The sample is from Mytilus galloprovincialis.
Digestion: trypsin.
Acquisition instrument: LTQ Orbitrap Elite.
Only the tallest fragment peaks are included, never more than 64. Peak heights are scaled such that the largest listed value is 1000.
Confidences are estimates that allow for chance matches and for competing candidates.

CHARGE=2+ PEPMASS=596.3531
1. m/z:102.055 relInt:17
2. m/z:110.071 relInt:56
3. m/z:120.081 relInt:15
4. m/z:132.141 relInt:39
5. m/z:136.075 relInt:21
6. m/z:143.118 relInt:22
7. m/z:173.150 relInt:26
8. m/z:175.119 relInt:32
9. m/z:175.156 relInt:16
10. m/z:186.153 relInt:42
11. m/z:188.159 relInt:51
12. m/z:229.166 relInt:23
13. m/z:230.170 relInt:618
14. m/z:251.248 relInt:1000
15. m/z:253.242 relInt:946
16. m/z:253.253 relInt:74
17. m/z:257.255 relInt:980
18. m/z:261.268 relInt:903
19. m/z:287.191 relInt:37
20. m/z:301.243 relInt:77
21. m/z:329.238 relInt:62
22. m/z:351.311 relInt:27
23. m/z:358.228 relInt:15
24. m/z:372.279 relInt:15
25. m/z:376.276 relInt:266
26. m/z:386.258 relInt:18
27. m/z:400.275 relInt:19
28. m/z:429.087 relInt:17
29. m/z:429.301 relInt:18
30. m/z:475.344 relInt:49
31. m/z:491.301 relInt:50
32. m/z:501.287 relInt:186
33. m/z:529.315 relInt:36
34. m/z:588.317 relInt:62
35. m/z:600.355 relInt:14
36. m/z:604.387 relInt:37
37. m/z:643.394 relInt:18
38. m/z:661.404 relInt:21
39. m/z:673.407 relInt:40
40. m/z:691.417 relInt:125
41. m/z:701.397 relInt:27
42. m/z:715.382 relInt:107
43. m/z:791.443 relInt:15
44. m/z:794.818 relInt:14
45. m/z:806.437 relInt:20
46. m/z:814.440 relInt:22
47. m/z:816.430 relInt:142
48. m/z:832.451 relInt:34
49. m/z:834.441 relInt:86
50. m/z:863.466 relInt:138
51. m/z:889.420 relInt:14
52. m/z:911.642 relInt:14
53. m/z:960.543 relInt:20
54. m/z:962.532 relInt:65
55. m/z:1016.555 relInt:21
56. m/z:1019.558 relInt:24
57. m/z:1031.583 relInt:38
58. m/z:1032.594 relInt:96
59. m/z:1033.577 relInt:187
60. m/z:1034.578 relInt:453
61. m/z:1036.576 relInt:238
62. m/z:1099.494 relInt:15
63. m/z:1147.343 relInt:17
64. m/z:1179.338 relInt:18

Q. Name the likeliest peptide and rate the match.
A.
1. (+229.16)-VGDSLDK(+229.16) [99%]

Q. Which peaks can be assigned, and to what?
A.
intact tag: 230.170
y1: 376.276
b3: 501.287
b6: 816.430
y6: 863.466
y4: 691.417
a1: 301.243
b1: 329.238
b4: 588.317
y2: 491.301
y4-H2O: 673.407
y3: 604.387
b5: 701.397
y5: 806.437
b2: 386.258
Probable co-eluting peptide: (+229.16)-GLEADVK(+229.16), charge 2, m/z 595.36; its peaks: b2 400.275, y2 475.344, b3 529.315, b4 600.355, y4 661.404, b5 715.382